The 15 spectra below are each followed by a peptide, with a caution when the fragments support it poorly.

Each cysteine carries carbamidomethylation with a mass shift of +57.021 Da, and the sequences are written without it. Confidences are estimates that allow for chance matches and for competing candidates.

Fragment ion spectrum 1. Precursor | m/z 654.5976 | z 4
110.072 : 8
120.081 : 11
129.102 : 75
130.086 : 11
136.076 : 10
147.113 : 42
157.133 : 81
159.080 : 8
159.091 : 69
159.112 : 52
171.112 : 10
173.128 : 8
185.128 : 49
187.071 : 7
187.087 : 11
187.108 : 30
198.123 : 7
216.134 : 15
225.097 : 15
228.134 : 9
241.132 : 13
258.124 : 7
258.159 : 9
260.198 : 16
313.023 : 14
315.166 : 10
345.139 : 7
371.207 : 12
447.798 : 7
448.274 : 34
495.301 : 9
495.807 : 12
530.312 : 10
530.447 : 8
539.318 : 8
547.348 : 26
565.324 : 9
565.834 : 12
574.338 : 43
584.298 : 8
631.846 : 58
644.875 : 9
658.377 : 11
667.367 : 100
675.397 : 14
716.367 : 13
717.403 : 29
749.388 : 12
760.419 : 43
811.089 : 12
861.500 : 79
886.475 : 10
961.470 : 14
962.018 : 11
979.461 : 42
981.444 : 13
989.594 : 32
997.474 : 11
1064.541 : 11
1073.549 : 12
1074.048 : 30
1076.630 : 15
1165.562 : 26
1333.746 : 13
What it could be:
  LAWVSHDSTVSVADASKSVQVSTLK [near certain]
Calculated monoisotopic mass: 2614.3602 Da; Intensity explained: 82%; Species: Homo sapiens
Labelled peaks: immonium H (110.07), y1-H2O (129.10), y1-NH3 (130.09), y1 (147.11), a2 (157.13), immonium W (159.09), internal VS-CO (159.11), internal VA (171.11), b2 (185.13), internal AD (187.07), internal VS (187.11), internal SK-H2O (198.12), internal SK (216.13), internal SH (225.10), internal VQ (228.13), internal AW (258.12), y2 (260.20), internal SVQ (315.17), internal ADAS (345.14), b3 (371.21), y4 (448.27), y9++ (495.30), y5-NH3 (530.31), y5 (547.35), y11-H2O++ (565.32), y11++ (574.34), y12++ (631.85), y6-NH3 (658.38), y13++ (667.37), y6 (675.40), y15++ (760.42), y23+++ (811.09), y8 (861.50), b9-H2O (979.46), y9 (989.59), b9 (997.47), y21-H2O++ (1064.54), y21++ (1073.55), y21++ M+1 (1074.05), y10 (1076.63), b11-H2O (1165.56), y13 (1333.75)

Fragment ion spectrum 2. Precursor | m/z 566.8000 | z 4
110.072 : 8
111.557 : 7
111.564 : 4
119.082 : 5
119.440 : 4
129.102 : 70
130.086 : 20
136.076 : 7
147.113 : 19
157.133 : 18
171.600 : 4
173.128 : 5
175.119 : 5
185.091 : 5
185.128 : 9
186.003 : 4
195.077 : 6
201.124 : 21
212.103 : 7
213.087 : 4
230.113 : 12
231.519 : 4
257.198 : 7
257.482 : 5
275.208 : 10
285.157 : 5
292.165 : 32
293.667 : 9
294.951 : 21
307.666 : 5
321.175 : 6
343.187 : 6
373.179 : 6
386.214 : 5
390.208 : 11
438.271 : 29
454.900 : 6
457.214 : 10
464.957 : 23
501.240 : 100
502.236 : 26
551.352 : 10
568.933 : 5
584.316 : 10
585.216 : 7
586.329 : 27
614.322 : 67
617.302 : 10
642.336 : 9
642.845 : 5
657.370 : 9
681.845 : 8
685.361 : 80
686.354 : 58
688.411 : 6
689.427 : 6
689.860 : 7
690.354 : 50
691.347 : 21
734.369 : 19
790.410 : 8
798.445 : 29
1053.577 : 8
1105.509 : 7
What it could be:
  DRTQIALSPN(+0.98)NHEVHIYKK [very likely]
  DRTQIALSPNN(+0.98)HEVHIYKK [long shot]
Calculated monoisotopic mass: 2263.1709 Da; Intensity explained: 69%; Species: Homo sapiens
Labelled peaks, taking the likeliest candidate: immonium H (110.07), y1-H2O (129.10), y1-NH3 (130.09), immonium Y (136.08), y1 (147.11), internal IA-CO (157.13), internal LS-CO (173.13), internal SP (185.09), internal IA (185.13), internal LS (201.12), internal TQ-H2O (212.10), internal PN(+0.98) (213.09), internal TQ (230.11), y2-H2O (257.20), y2 (275.21), internal YK (292.17), b5++ (307.67), b6++ (343.19), b3 (373.18), internal RTQ (386.21), y3 (438.27), b4 (501.24), y4 (551.35), y9++ (584.32), a5 (586.33), b5 (614.32), a6 (657.37), y11-NH3++ (681.85), b6 (685.36), y5 (688.41), y11++ (690.35), y13++ (790.41), b7 (798.45), y8 (1053.58)

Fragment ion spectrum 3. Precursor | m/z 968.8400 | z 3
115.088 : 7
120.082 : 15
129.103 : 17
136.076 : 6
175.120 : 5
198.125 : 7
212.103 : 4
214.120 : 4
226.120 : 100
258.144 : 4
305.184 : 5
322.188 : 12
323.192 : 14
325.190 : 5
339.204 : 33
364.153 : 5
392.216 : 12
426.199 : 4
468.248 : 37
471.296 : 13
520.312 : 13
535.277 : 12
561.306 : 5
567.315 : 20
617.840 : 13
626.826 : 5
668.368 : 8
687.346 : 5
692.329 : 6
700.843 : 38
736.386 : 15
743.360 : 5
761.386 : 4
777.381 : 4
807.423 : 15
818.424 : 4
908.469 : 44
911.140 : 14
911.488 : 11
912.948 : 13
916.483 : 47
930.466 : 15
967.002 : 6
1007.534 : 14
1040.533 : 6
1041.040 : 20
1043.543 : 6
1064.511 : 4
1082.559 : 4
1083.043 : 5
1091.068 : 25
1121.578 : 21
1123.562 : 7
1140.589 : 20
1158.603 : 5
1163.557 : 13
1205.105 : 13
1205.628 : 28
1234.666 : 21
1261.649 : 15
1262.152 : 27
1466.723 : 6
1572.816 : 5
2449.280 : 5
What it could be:
  GVPQIEVTFDIDANGILNVTATDKSTGK with an M+1 precursor [likely]
  GVPQ(+0.98)IEVTFDIDANGILNVTATDKSTGK [long shot]
Labelled peaks, taking the likeliest candidate: immonium F (120.08), a2 (129.10), y3 (305.18), internal VPQ (325.19), internal PQI (339.20), internal TFD (364.15), y4 (392.22), internal PQIE (468.25), y5 (520.31), internal PQIEV (567.32), y12++ (617.84), y7 (736.39), y8 (807.42), y9 (908.47), y26+++ (916.48), y19++ (967.00), y10 (1007.53), y20++ (1040.53), y20++ M+1 (1041.04), y21-NH3++ (1082.56), y21++ (1091.07), y11 (1121.58), y22++ (1140.59), y23++ (1205.11), y12 (1234.67), y24++ (1261.65), y24++ M+1 (1262.15), y16-NH3 (1572.82)

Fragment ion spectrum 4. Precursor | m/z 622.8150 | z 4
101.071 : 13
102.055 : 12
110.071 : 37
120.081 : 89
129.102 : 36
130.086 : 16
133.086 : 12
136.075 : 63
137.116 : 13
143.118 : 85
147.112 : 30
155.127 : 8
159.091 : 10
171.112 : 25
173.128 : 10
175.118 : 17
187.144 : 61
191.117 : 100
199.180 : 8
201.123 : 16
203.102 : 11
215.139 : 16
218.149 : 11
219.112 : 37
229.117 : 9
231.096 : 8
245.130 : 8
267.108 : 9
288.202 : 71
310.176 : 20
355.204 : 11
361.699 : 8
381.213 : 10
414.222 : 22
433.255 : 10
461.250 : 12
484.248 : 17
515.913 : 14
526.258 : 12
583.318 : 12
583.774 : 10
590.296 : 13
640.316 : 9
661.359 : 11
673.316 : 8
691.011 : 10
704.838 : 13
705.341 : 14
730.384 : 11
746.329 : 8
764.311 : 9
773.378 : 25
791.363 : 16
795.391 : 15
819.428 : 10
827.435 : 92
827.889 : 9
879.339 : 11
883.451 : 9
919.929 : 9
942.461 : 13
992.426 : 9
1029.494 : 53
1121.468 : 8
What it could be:
  AVTEQGHELSN(+0.98)EERNLLSVAYK [likely]
  AVTEQGHELSNEERN(+0.98)LLSVAYK [long shot]
  AVTEQ(+0.98)GHELSNEERNLLSVAYK [long shot]
Species: Homo sapiens
Labelled peaks, taking the likeliest candidate: immonium Q (101.07), immonium E (102.06), immonium H (110.07), y1-H2O (129.10), y1-NH3 (130.09), immonium Y (136.08), a2 (143.12), y1 (147.11), b2 (171.11), y2 (310.18), y3 (381.21), y11++ (661.36), y20+++ (773.38), b14++ (791.36), y15++ (883.45)

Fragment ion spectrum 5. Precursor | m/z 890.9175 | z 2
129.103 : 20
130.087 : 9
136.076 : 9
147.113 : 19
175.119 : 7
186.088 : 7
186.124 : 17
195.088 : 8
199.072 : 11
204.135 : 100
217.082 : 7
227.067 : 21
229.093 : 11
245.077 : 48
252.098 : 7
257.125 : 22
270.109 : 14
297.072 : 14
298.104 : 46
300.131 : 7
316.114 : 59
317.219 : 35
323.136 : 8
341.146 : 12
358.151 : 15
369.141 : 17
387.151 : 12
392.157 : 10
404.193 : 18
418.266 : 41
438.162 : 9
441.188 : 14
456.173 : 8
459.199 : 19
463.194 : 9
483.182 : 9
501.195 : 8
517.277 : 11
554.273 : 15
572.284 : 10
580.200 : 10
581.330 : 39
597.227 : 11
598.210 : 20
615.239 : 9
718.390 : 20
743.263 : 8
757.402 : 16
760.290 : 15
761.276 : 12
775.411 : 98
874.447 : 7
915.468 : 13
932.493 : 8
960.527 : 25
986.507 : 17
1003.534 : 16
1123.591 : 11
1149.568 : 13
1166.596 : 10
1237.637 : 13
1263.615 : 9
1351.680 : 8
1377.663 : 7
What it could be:
  EDAANNYAR(+0.98)GHYTIGK [near certain]
Calculated monoisotopic mass: 1779.8176 Da; Intensity explained: 79%
Labelled peaks: y1-H2O (129.10), y1-NH3 (130.09), immonium Y (136.08), y1 (147.11), internal AN (186.09), y2-H2O (186.12), internal GH (195.09), y2 (204.14), a2 (217.08), b2-H2O (227.07), internal NN (229.09), b2 (245.08), internal AAN (257.13), b3-H2O (298.10), internal ANN (300.13), b3 (316.11), y3 (317.22), internal GHY (358.15), b4-H2O (369.14), b4 (387.15), internal NNY (392.16), y4 (418.27), internal GHYT (459.20), internal ANNY (463.19), b5-H2O (483.18), b5 (501.20), y5 (581.33), b6-H2O (597.23), b6-NH3 (598.21), b6 (615.24), y6 (718.39), y7-H2O (757.40), b7-H2O (760.29), b7-NH3 (761.28), y7 (775.41), y8-NH3 (915.47), y8 (932.49), y9-NH3 (986.51), y9 (1003.53), y10-NH3 (1149.57), y10 (1166.60), y11-NH3 (1263.62), y12-NH3 (1377.66)

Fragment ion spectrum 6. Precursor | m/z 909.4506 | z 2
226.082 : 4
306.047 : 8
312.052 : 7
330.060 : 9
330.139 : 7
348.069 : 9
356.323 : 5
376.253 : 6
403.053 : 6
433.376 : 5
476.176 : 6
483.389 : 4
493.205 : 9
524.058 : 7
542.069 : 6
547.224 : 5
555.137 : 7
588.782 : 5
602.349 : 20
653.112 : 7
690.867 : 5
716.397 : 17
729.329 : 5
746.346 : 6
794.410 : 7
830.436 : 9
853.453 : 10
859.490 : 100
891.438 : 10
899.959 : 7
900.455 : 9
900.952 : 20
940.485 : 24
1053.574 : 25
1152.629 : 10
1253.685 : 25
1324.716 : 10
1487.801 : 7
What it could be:
  ASGNYATVISHNPETKK with an M+1 precursor [very likely]
Calculated monoisotopic mass: 1815.9115 Da; Intensity explained: 49%; Species: Homo sapiens
Labelled peaks: b4 (330.14), y3 (376.25), b5-NH3 (476.18), b5 (493.21), b6-NH3 (547.22), y5 (602.35), y6 (716.40), b8-H2O (746.35), y7 (853.45), prec-H2O++ (899.96), prec-NH3++ (900.46), prec-NH3++ M+1 (900.95), y8 (940.49), y9 (1053.57), y10 (1152.63), y11 (1253.69), y12 (1324.72), y13 (1487.80)

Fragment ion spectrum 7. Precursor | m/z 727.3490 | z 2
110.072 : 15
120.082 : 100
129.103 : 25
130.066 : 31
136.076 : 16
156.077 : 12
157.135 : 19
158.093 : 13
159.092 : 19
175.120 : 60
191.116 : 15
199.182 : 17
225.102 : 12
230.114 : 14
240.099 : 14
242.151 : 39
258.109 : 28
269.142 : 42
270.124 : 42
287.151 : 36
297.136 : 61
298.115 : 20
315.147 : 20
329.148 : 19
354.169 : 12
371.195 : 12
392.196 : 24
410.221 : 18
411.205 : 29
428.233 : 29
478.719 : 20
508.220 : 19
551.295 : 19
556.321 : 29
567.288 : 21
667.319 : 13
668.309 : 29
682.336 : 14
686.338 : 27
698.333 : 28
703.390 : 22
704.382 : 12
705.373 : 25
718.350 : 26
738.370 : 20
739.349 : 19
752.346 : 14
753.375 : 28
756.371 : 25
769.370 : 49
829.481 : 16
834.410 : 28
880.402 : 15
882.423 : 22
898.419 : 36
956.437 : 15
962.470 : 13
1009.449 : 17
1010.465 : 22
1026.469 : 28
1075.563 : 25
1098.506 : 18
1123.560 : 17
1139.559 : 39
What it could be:
  QWLQEAM(+15.99)SAAFR [near certain]
Calculated monoisotopic mass: 1452.6820 Da; Intensity explained: 62%; Species: Homo sapiens
Labelled peaks: immonium F (120.08), y1-NH3 (158.09), immonium W (159.09), y1 (175.12), internal SAA (230.11), internal QE-H2O (240.10), internal LQ (242.15), internal QE (258.11), a2 (287.15), b2-H2O (297.14), b2 (315.15), internal QEA (329.15), internal LQE (371.20), b3-H2O (410.22), b3-NH3 (411.21), b3 (428.23), y5 (551.30), b5-H2O (667.32), b5-NH3 (668.31), y6 (698.33), y7-CH4SO (705.37), prec-H2O++ (718.35), b6-H2O (738.37), b6-NH3 (739.35), y7-NH3 (752.35), b6 (756.37), y7 (769.37), y8-CH4SO (834.41), y8-H2O (880.40), y8 (898.42), y9-CH4SO (962.47), y9-NH3 (1009.45), y9 (1026.47), y10-CH4SO (1075.56), y10 (1139.56)

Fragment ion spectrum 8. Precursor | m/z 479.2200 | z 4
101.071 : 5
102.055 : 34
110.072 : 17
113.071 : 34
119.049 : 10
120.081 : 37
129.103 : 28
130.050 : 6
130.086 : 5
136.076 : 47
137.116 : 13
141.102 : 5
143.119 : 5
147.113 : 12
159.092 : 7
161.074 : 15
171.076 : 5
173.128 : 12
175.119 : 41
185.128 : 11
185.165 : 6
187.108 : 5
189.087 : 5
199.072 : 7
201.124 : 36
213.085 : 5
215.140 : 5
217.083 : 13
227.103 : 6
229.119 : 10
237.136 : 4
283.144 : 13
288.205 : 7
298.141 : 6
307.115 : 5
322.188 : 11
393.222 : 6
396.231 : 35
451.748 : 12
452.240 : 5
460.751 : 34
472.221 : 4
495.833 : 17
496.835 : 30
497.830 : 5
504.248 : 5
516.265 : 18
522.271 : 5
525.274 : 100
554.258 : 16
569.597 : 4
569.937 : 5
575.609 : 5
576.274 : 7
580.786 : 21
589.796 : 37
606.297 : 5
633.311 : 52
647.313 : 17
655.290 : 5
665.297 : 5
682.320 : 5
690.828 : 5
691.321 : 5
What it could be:
  (+42.01)-M(+15.99)KDTDSEEEIREAFR [near certain]
Calculated monoisotopic mass: 1912.8473 Da; Intensity explained: 50%
Labelled peaks: immonium E (102.06), immonium F (120.08), y1 (175.12), internal DT-CO (189.09), internal DT-H2O (199.07), internal DT (217.08), y2 (322.19), y3 (393.22), y6++ (396.23), y7-H2O++ (451.75), y7-NH3++ (452.24), y7++ (460.75), y8-H2O++ (516.27), y4 (522.27), y8++ (525.27), y14+++ (575.61), y9-H2O++ (580.79), y9++ (589.80), y10++ (633.31), y11++ (690.83)

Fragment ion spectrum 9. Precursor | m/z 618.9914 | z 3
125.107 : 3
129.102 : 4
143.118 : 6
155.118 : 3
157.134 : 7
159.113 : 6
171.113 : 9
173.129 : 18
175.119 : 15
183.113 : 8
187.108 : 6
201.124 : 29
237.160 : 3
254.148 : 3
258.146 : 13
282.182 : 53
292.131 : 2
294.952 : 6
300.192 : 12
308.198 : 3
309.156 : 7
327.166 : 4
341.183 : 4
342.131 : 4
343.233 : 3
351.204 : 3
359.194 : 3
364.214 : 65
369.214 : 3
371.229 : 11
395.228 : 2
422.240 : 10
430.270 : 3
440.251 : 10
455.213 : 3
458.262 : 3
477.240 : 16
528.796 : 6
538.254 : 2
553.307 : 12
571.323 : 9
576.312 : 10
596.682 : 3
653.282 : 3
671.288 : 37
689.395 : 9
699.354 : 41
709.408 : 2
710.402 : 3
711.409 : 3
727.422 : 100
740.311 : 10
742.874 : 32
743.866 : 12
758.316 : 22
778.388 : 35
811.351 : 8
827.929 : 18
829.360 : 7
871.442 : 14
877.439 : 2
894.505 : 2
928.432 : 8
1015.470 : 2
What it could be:
  LSVASPEDLTDPRVAER [near certain]
Calculated monoisotopic mass: 1853.9483 Da; Intensity explained: 74%; Species: Homo sapiens
Labelled peaks: internal VA-CO (143.12), internal SV-CO (159.11), internal VA (171.11), a2 (173.13), y1 (175.12), b2-H2O (183.11), internal SV (187.11), b2 (201.12), internal SVA (258.15), b3-H2O (282.18), b3 (300.19), internal PED (342.13), a4 (343.23), y6++ (364.21), b4 (371.23), a5 (430.27), b5-H2O (440.25), internal PEDL (455.21), b5 (458.26), y9++ (528.80), internal PRVAE (553.31), internal PEDLTD (671.29), y12++ (699.35), y6-H2O (709.41), y6-NH3 (710.40), y6 (727.42), y13++ (742.87), y14++ (778.39), y15++ (827.93), y16++ (871.44)

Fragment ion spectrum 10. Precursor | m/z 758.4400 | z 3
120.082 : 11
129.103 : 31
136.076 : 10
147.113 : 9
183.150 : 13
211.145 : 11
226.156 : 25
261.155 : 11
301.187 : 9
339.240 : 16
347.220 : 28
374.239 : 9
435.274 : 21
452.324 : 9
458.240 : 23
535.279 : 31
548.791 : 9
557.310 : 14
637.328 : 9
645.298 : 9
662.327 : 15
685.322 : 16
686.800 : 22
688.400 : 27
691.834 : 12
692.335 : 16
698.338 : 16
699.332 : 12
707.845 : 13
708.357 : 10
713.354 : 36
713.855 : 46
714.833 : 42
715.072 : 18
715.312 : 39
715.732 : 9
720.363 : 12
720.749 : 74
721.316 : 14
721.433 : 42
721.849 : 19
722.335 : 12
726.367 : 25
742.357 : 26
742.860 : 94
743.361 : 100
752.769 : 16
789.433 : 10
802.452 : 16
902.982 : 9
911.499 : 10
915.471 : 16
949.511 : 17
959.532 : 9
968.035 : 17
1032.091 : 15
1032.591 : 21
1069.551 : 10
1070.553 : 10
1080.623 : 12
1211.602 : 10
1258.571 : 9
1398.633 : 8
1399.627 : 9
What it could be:
  IPKIQKLLQDFFNGKELNK [near certain]
Calculated monoisotopic mass: 2272.2943 Da; Intensity explained: 29%
Labelled peaks: immonium F (120.08), y1-H2O (129.10), y1 (147.11), a2 (183.15), b2 (211.15), y2 (261.16), b3 (339.24), y3 (374.24), b4 (452.32), y9++ (548.79), y6 (688.40), y18+++ (720.75), prec-NH3+++ (752.77), y7 (802.45), y15-NH3++ (902.98), y15++ (911.50), y8 (949.51), y16-NH3++ (959.53), y16++ (968.04), y17++ (1032.09), y17++ M+1 (1032.59), y18++ (1080.62), y10 (1211.60)

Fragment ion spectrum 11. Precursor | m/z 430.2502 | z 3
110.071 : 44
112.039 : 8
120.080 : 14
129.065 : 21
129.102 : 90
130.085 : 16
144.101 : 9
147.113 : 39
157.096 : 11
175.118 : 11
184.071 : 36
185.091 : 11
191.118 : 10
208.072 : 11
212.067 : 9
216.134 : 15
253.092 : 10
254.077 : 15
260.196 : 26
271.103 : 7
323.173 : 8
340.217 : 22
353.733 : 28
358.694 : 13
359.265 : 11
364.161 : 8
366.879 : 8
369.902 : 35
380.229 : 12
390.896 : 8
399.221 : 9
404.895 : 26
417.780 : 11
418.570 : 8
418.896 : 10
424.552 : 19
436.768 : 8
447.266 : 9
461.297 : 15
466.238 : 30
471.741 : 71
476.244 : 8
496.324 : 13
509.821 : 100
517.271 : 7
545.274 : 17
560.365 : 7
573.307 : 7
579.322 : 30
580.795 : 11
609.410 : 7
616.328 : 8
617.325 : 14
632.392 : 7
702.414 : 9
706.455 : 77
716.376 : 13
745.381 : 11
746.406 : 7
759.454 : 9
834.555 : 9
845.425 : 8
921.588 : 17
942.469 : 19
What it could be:
  (+42.01)-NNPSKPLHVIK [near certain]
Calculated monoisotopic mass: 1287.7299 Da; Intensity explained: 48%; Species: Homo sapiens
Labelled peaks: immonium H (110.07), a1 (129.07), y1-H2O (129.10), y1-NH3 (130.09), y1 (147.11), b2-H2O (253.09), b2-NH3 (254.08), y2 (260.20), b2 (271.10), y9+++ (340.22), y6++ (353.73), y3 (359.27), y7++ (417.78), y8++ (461.30), y4 (496.32), y9++ (509.82), y5 (609.41), y6 (706.46), y7 (834.56), y8 (921.59)

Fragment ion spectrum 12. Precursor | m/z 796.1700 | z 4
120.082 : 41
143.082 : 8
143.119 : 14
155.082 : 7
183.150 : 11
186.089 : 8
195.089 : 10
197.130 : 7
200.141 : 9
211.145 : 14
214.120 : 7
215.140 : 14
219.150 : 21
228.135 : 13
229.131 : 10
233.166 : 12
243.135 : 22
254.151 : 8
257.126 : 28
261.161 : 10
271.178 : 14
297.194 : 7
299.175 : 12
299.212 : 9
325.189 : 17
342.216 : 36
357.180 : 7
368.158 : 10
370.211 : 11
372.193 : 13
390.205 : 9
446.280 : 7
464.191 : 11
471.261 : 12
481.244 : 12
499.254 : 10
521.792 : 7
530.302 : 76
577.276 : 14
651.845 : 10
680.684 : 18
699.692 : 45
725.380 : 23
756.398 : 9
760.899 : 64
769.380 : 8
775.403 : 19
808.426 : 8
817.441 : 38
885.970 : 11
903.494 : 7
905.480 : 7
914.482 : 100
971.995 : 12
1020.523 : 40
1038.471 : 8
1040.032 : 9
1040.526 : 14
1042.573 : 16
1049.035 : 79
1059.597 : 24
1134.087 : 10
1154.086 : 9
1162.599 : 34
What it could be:
  AAGGIELFVGGIGPDGHIAFNEPGSSLVSRTR [near certain]
Calculated monoisotopic mass: 3180.6316 Da; Intensity explained: 85%; Species: Homo sapiens
Labelled peaks: immonium F (120.08), b2 (143.08), internal GP (155.08), internal AGG (186.09), internal GH (195.09), internal VGG (214.12), internal IE-CO (215.14), internal GGI (228.14), a4 (229.13), internal LF-CO (233.17), internal IE (243.14), b4 (257.13), internal LF (261.16), internal AGGI (299.18), internal GIGP (325.19), a5 (342.22), internal GGIE (357.18), b5 (370.21), internal ELF-H2O (372.19), internal ELF (390.21), a6 (471.26), b6-H2O (481.24), b6 (499.25), y10-NH3++ (521.79), y10++ (530.30), y12++ (651.85), y19+++ (680.68), y20+++ (699.69), y13++ (725.38), y22+++ (756.40), y14++ (760.90), y23+++ (775.40), y24+++ (808.43), y15++ (817.44), y16++ (885.97), y17-H2O++ (905.48), y17++ (914.48), y18++ (972.00), y19++ (1020.52), y20-H2O++ (1040.03), y20-NH3++ (1040.53), y10-NH3 (1042.57), y20++ (1049.04), y10 (1059.60), y22++ (1134.09), y23-NH3++ (1154.09), y23++ (1162.60)

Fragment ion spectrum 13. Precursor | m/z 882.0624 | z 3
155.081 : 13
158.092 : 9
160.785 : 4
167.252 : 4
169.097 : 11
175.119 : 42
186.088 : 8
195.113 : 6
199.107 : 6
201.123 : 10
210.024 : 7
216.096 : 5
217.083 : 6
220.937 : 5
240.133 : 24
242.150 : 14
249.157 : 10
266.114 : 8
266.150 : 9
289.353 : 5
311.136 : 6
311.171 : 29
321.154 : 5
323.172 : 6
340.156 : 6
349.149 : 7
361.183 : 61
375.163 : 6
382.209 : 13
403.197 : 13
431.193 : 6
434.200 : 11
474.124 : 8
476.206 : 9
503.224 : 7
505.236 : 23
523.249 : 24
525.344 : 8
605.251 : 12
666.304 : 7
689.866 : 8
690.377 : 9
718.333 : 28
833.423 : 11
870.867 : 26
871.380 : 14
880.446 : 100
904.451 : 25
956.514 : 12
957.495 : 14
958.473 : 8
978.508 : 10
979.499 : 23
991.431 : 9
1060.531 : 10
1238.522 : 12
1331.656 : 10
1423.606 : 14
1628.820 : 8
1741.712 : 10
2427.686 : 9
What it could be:
  EGPPAAPAAAAPGYGQSCCLIEDGER [very likely]
Calculated monoisotopic mass: 2643.1694 Da; Intensity explained: 49%; Species: Homo sapiens
Labelled peaks: y1-NH3 (158.09), y1 (175.12), internal PAA (240.13), b3-H2O (266.11), internal PPA (266.15), internal AAPA (311.17), internal GPPA (323.17), internal YGQ (349.15), y3 (361.18), internal PGYG (375.16), internal PAAAA (382.21), b5-H2O (434.20), y4 (476.21), internal PGYGQ (503.22), b6-H2O (505.24), b6 (523.25), y5 (605.25), y6 (718.33), b10 (833.42), y15++ (870.87), b11 (904.45), y10 (1238.52), y12 (1423.61)

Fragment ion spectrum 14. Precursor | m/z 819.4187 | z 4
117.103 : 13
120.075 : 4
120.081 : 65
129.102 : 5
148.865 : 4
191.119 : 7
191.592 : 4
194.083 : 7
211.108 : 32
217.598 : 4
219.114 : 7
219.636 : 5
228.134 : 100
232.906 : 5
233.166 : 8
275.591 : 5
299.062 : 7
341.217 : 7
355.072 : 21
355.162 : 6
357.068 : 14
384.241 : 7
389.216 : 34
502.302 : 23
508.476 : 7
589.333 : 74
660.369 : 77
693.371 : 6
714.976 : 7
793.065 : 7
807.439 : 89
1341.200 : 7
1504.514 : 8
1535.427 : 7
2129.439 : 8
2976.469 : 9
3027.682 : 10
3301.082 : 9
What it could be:
  VQLSGPQEAEKYVLHMIEDGEIFASINQK with an M+1 precursor [very likely]
Calculated monoisotopic mass: 3272.6387 Da; Intensity explained: 73%; Species: Homo sapiens
Labelled peaks: immonium F (120.08), y1-H2O (129.10), internal FA-CO (191.12), b2-NH3 (211.11), internal FA (219.11), b2 (228.13), b3 (341.22), internal PQE (355.16), y3 (389.22), y4 (502.30), y5 (589.33), y6 (660.37), y7 (807.44)

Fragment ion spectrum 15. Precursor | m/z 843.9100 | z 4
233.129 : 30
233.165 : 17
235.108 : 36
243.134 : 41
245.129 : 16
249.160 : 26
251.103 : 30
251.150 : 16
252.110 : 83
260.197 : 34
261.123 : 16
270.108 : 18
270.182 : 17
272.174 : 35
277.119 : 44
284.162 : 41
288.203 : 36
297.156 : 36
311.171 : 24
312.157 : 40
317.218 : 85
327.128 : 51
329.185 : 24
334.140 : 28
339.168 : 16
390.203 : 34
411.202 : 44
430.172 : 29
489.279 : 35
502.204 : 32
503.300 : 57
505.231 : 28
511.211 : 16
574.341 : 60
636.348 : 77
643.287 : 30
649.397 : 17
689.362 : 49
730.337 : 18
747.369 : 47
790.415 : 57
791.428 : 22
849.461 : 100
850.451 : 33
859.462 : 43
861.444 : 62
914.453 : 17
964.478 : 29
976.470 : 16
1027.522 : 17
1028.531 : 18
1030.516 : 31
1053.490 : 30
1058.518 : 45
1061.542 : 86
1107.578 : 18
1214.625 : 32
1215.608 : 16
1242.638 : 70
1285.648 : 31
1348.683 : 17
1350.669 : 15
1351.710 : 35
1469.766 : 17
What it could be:
  NLSQILSDREEIAHNMQSTLDDATDAWGIK with an M+1 precursor [very likely]
Calculated monoisotopic mass: 3370.6099 Da; Intensity explained: 26%; Species: Homo sapiens
Labelled peaks: y2 (260.20), b3-H2O (297.16), internal LSQ-H2O (311.17), y3 (317.22), internal LSQ (329.19), internal DAWG (430.17), y4 (503.30), internal HNMQ (511.21), y5 (574.34), y6 (689.36), y7 (790.42), y8 (861.44), y9 (976.47), b11 (1285.65), b13 (1469.77)

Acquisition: This one is from Homo sapiens. The digest was prepared with trypsin. The fragments were produced by HCD.